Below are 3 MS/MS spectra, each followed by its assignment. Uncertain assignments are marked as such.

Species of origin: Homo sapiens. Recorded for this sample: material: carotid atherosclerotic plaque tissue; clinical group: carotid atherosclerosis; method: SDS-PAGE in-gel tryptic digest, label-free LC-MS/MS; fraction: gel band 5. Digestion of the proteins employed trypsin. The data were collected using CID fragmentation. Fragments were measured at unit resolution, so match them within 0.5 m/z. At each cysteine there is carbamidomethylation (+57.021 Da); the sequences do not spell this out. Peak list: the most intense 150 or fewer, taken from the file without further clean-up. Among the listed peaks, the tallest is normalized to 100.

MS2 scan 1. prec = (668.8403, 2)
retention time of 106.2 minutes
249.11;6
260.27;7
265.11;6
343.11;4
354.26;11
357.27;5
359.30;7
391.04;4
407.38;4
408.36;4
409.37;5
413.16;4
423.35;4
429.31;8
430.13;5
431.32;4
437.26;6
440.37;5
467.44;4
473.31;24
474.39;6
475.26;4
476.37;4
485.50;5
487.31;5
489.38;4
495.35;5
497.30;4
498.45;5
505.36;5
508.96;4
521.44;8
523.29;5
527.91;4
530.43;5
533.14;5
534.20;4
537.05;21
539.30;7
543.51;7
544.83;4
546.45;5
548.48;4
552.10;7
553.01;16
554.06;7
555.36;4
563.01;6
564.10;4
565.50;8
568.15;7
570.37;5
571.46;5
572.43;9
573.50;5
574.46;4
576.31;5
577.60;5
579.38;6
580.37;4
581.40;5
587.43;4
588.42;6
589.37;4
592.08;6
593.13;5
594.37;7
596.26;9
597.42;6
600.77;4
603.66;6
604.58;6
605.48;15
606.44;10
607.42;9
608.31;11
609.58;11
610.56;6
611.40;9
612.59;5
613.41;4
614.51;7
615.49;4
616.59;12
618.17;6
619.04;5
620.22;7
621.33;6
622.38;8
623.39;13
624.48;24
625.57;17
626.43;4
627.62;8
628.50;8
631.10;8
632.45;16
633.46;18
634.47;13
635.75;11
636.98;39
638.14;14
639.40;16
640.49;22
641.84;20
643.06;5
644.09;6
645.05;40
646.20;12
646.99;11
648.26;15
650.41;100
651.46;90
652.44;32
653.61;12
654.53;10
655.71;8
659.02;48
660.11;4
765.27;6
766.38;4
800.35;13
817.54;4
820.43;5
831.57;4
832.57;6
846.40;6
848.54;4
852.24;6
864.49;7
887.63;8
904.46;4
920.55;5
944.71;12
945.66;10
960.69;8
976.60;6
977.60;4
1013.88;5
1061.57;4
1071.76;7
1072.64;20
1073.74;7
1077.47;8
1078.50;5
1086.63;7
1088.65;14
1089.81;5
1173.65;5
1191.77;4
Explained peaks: {"260.27": "y2 +LK", "359.30": "y3 +V", "473.31": "y4 +N", "572.43": "y5 +V", "800.35": "y7 +EV", "944.71": "y9 +GS", "1072.64": "y10 +Q", "265.11": "b2 +TM(diox)", "537.05": "b5 +QGS", "765.27": "b7 +EV", "1077.47": "b10 +VNV", "648.26": "b6-H2O", "846.40": "b8-H2O", "474.39": "y4 13C", "1073.74": "y10 13C", "1078.50": "b10 13C"}
Proposed peptides:
1) TM(diox)QGSEVVNVLK (confidence 40%)
Precursor neutral mass: 1335.666 Da

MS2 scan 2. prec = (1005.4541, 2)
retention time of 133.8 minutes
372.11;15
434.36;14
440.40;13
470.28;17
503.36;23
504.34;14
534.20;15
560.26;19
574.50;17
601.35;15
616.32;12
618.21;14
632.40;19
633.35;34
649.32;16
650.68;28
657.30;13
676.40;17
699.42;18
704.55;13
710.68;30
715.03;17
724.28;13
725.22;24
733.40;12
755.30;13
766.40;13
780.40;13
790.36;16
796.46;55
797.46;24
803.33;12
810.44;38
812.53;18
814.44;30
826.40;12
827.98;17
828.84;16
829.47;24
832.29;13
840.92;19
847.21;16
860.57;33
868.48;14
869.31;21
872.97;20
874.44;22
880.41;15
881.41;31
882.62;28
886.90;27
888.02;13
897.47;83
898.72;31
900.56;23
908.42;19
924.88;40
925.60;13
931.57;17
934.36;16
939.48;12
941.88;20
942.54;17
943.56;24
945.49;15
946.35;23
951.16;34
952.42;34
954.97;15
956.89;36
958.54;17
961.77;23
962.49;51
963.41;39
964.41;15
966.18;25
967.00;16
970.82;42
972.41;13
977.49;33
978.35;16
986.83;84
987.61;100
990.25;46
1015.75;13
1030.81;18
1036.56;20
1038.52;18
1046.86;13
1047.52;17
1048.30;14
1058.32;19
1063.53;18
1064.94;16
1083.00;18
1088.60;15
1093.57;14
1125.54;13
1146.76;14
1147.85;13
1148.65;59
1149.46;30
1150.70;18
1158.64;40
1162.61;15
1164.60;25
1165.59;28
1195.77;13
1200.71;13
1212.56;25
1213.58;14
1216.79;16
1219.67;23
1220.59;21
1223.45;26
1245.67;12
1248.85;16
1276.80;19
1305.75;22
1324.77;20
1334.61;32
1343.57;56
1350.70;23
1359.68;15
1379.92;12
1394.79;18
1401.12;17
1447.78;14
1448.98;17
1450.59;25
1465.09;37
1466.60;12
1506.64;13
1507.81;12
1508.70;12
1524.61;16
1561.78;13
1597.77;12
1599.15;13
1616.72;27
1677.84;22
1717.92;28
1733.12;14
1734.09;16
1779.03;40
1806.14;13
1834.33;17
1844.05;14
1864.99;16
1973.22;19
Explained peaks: {"503.36": "y4", "632.40": "y5 +E", "962.49": "y8 +GCL", "1148.65": "y9 +W", "1219.67": "y10 +A", "1447.78": "y12 +NN", "931.57": "y16++", "676.40": "b6", "790.36": "b7 +N", "1047.52": "b9 +AW", "1506.64": "b13", "1359.68": "b12-H2O", "1616.72": "b14-H2O", "534.20": "a5", "963.41": "y8 13C", "1149.46": "y9 13C", "1220.59": "y10 13C", "1507.81": "b13 13C"}
Proposed peptides:
1) M(ox)VSDINNAWGCLEQVEK at M+1 (confidence 35%)
2) M(ox)VSDINNAWGCLEQ(deam)VEK (confidence 10%)
3) M(ox)VSDINN(deam)AWGCLEQVEK (confidence 5%)
Precursor neutral mass: 2008.894 Da (M+1 peak)

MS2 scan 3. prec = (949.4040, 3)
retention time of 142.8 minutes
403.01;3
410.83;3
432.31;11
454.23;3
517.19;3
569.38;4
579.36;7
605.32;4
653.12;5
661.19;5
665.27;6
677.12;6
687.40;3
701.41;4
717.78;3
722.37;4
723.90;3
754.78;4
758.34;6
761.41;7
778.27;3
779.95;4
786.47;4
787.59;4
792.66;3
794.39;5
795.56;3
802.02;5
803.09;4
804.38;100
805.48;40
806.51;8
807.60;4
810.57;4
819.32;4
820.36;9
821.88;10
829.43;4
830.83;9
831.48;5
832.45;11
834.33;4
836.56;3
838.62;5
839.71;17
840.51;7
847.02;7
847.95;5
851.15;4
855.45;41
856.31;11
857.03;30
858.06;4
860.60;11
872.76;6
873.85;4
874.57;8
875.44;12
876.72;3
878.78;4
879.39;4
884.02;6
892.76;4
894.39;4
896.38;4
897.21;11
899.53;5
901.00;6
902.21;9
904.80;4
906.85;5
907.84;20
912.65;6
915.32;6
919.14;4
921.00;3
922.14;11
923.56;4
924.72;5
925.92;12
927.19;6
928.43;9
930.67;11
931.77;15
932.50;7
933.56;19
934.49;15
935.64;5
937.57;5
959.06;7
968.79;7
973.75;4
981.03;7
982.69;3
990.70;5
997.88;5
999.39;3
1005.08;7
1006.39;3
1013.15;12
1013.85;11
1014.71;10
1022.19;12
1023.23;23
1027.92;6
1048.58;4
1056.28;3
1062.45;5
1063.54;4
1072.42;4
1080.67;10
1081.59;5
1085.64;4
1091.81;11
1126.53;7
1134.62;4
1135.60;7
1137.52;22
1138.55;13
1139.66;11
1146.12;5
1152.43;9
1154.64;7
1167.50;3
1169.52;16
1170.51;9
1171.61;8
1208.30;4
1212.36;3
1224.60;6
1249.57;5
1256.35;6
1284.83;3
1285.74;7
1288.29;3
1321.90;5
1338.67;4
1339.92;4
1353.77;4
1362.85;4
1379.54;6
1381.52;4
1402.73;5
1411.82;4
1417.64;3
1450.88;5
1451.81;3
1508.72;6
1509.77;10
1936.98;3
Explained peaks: {"432.31": "y4", "579.36": "y5 +F", "804.38": "y8 +PGA", "933.56": "y9 +E", "1080.67": "y10 +F", "1137.52": "y11 +G", "1224.60": "y12 +S", "1338.67": "y13 +N", "839.71": "y16++ +PLE", "1091.81": "y21++", "665.27": "b5", "794.39": "b6 +E", "1169.52": "b10", "1379.54": "b12 +PL", "1508.72": "b13 +E", "855.45": "b15++ +NS", "1022.19": "b18++ +GFE", "1152.43": "b10-NH3", "1013.15": "b18-H2O++", "795.56": "b6 13C", "805.48": "y8 13C", "1081.59": "y10 13C", "1138.55": "y11 13C", "1170.51": "b10 13C"}
Proposed peptides:
1) NM(diox)NCIEM(ox)GGNPLENSGFEPGAFDGLK (confidence 85%)
Chemical formula: C118H180N32O44S3
Intensity explained: 34%
From protein: Biglycan (BGN, P21810)
Precursor neutral mass: 2845.190 Da
Residues whose order the peaks leave open: N1-I5, M7-N10, P11-L12, P19-A21, D23-K26